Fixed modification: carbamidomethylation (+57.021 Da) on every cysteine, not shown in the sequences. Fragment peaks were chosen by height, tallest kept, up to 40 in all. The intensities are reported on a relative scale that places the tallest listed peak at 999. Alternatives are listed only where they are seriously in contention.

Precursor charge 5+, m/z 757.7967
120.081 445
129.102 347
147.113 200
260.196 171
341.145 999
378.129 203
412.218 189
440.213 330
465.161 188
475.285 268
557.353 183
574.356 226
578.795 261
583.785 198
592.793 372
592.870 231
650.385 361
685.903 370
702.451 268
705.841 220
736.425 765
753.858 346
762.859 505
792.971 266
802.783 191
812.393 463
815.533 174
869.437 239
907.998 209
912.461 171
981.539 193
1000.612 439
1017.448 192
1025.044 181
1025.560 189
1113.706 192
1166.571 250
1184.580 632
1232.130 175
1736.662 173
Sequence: KKEPVGDDESVPENVLSFDDLTADALANLKVSQIK, near certain
Precursor mass error: +1.4 ppm; Bonds covered: 22 of 34; Source protein: Serine--tRNA ligase, cytoplasmic (SARS1, P49591); Order taken from the database: E3-D8, E9-V11, P12-E13, A27-N28, S32-Q33
Peak annotations: 341.145 (int(PEN)), 736.425 (y14++), 1184.580 (b11), 762.859 (b14++), 812.393 (b15++), 120.081 (immonium F), 1000.612 (y9), 592.793 (b11++), 685.903 (y13++), 650.385 (y12++), 129.102 (b2++), 753.858 (b14-H2O++), 440.213 (int(VPEN)), 475.285 (y4), 702.451 (y6), 792.971 (y15++), 1166.571 (b11-H2O), 869.437 (b8), 592.870 (y11++), 574.356 (y5), 705.841 (b13++), 907.998 (y17++), 378.129 (int(FDD)), 147.113 (y1), 583.785 (b11-H2O++), 981.539 (y18++), 1113.706 (y10), 465.161 (int(SFDD)), 557.353 (y10++), 1025.044 (y19++), 815.533 (y7), 260.196 (y2), 912.461 (b17++)

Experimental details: The biological material was derived from Homo sapiens. Sample details: clinical group: histologically normal; time: fetal; material: ovary; extract: basic reversed-phase peptide fractionation; method: basic reversed-phase fractionation, LTQ Orbitrap Elite; fraction: 17. Proteins were subjected to digestion with trypsin. Fragmentation mode: HCD.